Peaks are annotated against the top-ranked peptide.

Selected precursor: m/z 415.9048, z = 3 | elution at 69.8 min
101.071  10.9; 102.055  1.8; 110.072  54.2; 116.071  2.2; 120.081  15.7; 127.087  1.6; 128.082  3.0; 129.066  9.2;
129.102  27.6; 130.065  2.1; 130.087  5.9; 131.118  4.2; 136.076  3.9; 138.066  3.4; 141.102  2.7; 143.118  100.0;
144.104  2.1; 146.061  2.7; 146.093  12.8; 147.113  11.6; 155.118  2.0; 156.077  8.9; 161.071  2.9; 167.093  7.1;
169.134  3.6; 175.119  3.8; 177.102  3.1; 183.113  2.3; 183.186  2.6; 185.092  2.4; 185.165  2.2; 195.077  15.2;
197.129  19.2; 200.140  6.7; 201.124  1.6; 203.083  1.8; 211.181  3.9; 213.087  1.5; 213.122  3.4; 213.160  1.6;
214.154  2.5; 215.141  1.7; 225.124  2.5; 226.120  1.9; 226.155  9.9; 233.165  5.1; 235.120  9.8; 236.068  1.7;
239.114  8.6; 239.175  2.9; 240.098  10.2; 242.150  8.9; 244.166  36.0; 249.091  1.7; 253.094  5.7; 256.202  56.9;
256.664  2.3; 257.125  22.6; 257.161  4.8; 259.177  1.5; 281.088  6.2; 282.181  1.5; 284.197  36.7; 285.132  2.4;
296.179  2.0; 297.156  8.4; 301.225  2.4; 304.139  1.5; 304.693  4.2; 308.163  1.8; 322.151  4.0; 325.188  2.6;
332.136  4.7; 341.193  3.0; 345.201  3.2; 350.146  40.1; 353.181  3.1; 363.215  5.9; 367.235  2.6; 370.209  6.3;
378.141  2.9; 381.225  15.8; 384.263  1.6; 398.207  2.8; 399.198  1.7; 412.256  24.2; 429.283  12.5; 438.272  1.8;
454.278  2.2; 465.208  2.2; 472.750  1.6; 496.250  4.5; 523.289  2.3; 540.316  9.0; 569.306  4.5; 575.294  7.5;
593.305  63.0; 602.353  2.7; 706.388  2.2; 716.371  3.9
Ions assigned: 147.113 [y1 +K]; 244.166 [y2 +P]; 381.225 [y3 +H]; 496.250 [y4 +D]; 593.305 [y5 +P]; 297.156 [y5²⁺]; 706.388 [y6 +I]; 284.197 [b2 +(cam)-IL]; 412.256 [b3 +Q]; 540.316 [b4 +Q]; 129.102 [y1-H2O]; 130.087 [y1-NH3]; 226.155 [y2-H2O]; 363.215 [y3-H2O]; 575.294 [y5-H2O]; 472.750 [y8-H2O²⁺]; 523.289 [b4-NH3]; 143.118 [a1]; 256.202 [a2]; 384.263 [a3]; 185.092 [int(PD-CO)]; 213.087 [int(PD)]; 214.154 [int(LQ-CO)]; 235.120 [int(HP)]; 242.150 [int(LQ)]; 253.094 [int(DH)]; 257.125 [int(QQ)]; 350.146 [int(PDH)]; 370.209 [int(LQQ)]; 101.071 [immonium Q]; 110.072 [immonium H]
Suggested sequence: (cam)-ILQQIPDHPK, probability 0.70 / anything else, probability 0.30
Measured neutral mass: 1244.693 Da

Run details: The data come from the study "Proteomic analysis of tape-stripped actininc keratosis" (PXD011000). The sample is from Homo sapiens. Tape-stripped stratum corneum; RapiGest extraction with sonication and heating, TCEP reduction, iodoacetamide alkylation, trypsin digestion, Oasis HLB desalting; label-free LC-MS/MS on Q Exactive. Proteolysis: trypsin. Spectra from Q Exactive, fragmentation method HCD.